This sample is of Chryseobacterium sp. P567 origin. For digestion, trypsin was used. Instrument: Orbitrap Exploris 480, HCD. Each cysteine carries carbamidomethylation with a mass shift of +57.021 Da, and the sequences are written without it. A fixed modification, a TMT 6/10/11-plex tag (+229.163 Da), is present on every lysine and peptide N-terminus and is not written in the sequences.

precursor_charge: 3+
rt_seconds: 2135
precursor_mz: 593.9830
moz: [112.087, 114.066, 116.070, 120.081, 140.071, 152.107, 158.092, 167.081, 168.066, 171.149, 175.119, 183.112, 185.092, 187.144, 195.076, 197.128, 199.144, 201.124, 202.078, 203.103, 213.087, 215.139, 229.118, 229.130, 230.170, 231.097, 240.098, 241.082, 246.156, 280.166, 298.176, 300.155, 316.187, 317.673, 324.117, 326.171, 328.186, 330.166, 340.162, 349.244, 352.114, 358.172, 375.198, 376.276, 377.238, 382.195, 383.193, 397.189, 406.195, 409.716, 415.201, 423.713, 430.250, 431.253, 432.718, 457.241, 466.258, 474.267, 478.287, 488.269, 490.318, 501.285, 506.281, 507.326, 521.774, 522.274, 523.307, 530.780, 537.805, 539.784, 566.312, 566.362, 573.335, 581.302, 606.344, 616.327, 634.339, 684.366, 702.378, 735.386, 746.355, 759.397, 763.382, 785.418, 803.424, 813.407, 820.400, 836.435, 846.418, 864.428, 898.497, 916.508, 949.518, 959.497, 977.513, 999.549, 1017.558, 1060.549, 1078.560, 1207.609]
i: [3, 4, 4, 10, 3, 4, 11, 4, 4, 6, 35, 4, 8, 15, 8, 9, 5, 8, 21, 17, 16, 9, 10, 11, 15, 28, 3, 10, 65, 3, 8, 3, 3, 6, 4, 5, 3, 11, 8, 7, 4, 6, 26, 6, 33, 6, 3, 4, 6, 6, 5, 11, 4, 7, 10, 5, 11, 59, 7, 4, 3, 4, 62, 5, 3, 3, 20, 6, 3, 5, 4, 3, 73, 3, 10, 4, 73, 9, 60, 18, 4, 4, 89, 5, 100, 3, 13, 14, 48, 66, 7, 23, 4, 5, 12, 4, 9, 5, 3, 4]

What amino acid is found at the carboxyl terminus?
Arginine, i.e. R.

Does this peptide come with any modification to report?
Yes (deamidation on Q8).

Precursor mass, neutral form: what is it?
M = (m/z − 1.00728) × 3 = 1778.927 Da.

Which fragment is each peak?
Imm-R-NH3 = 112.087, Imm-F = 120.081, y1-NH3 = 158.092, int(VV-CO) = 171.149, y1 = 175.119, int(TL-CO) = 187.144, int(TL-H2O) = 197.128, int(VV) = 199.144, int(Q[Deamidated]V-CO) = 201.124, int(ET-CO) = 203.103, int(ET-H2O) = 213.087, int(TL) = 215.139, int(Q[Deamidated]V) = 229.118, y2-NH3 = 229.130, whole tag = 230.170, int(ET) = 231.097, y2 = 246.156, int(TLT-H2O) = 298.176, int(VEA) = 300.155, int(TLT) = 316.187, int(Q[Deamidated]VV) = 328.186, int(TQ[Deamidated]V) = 330.166, a1 = 349.244, y3-NH3 = 358.172, y3 = 375.198, b1 = 377.238, y4-NH3 = 457.241, y4 = 474.267, a2 = 478.287, b2-H2O = 488.269, b2 = 506.281, y5 = 573.335, a3 = 606.344, b3-H2O = 616.327, b3 = 634.339, y6-H2O = 684.366, y6 = 702.378, a4 = 735.386, b4-NH3 = 746.355, b4 = 763.382, y7-H2O = 785.418, y7 = 803.424, a5 = 836.435, b5-H2O = 846.418, b5 = 864.428, y8-H2O = 898.497, y8 = 916.508, a6 = 949.518, b6-H2O = 959.497, b6 = 977.513, y9-H2O = 999.549, y9 = 1017.558, b7-H2O = 1060.549, b7 = 1078.560, b8 = 1207.609

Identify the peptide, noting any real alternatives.
FEQETLTQ[Deamidated]VVEAR (near certain)

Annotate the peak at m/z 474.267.
The ion at m/z 474.267 is y4, corresponding to the last 4 residues (VEAR), charge 1+.

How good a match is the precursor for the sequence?
Error in ppm: +1.0 (calculated m/z 593.9824).

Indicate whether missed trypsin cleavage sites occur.
Count: 0.

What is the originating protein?
LemA family protein (EG352_18810, A0A4U8VST8, Chryseobacterium indologenes), residues 72 to 84 (shared; other genes: 1).